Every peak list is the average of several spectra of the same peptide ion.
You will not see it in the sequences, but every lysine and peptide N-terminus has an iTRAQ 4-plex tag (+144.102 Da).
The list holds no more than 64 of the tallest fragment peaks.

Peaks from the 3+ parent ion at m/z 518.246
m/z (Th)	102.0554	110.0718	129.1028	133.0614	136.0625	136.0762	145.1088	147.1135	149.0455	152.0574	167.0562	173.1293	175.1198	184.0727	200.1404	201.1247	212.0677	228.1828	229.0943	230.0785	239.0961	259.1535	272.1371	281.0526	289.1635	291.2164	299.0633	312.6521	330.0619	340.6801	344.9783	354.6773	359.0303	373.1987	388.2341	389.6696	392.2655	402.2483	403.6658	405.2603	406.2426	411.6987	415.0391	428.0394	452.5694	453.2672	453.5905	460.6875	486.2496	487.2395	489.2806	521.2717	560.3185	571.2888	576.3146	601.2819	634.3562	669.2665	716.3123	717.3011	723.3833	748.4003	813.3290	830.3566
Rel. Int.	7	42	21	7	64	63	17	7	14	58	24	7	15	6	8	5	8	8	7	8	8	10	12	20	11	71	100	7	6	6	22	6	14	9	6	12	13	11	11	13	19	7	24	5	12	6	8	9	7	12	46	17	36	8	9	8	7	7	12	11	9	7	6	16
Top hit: NNNNDNYASINR
Reliability: near certain
PTMs: only the fixed ones
Matched intensity: 27%
Cleavages seen: 11 of 11
Matched peaks: y1 (175.1198), y2 (289.1635), y3 (402.2483), y4 (489.2806), y5 (560.3185), y6 (723.3833), b1 (259.1535), b2 (373.1987), b3 (487.2395), b4 (601.2819), b5 (716.3123), b6 (830.3566), y2-17 (272.1371), b6-17 (813.3290), immonium Y (136.0762), cleaved tag (145.1088)

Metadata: Origin (species): Plasmodium falciparum. Spectra were acquired by HCD fragmentation.